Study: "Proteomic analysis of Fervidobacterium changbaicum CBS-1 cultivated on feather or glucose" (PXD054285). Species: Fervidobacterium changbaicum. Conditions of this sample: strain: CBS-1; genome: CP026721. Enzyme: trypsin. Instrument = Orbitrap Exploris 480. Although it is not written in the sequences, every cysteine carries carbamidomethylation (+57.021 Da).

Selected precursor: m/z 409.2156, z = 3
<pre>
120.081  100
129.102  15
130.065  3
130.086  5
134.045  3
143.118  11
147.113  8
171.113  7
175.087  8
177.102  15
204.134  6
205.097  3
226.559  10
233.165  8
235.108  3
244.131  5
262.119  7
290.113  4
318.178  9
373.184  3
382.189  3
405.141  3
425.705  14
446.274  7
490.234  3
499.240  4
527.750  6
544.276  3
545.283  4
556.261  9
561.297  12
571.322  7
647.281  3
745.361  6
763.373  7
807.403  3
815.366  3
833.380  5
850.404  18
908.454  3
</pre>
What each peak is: 120.08 = imm. F; 129.10 = y1-H2O; 130.09 = y1-NH3; 143.12 = GL-CO internal; 147.11 = y1; 171.11 = GL internal; 177.10 = a2; 205.10 = b2; 318.18 = b3; 807.40 = y6; 908.45 = y7
Candidate sequences:
#1 FGLTNNRFEK	leaning